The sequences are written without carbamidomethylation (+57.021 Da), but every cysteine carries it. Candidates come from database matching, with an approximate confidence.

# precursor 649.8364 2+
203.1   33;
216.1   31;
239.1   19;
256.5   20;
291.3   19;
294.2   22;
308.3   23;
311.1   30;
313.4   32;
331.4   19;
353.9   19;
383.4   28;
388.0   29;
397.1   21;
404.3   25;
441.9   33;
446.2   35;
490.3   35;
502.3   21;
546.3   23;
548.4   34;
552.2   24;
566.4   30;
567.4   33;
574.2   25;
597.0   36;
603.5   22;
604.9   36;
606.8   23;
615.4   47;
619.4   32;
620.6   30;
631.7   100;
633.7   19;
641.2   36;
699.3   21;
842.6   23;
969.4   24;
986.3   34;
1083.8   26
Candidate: KSPPADEVGSGAIA, fairly confident, 90%
PTMs: none; Chemical formula: C55H91N15O21; Monoisotopic mass: 1297.6514 Da; Mass error: +5.3 ppm; Explained intensity: 15%; Source protein: DNA topoisomerase 3 (topB, P14294); Location: 640-653; Organism: Escherichia coli; Neutral mass: 1297.658 Da
Assignments:
mz,ion
641.2,precursor-H2O^2+
986.3,y11
203.1,y2
216.1,b2
574.2,y7
331.4,y4

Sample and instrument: The sample was taken from Escherichia coli. Sample details: material: cells. Peptides were produced with trypsin as the protease. How were the spectra acquired? On LTQ Orbitrap Elite, using CID. Fragments were measured at unit resolution, so match them within 0.5 m/z.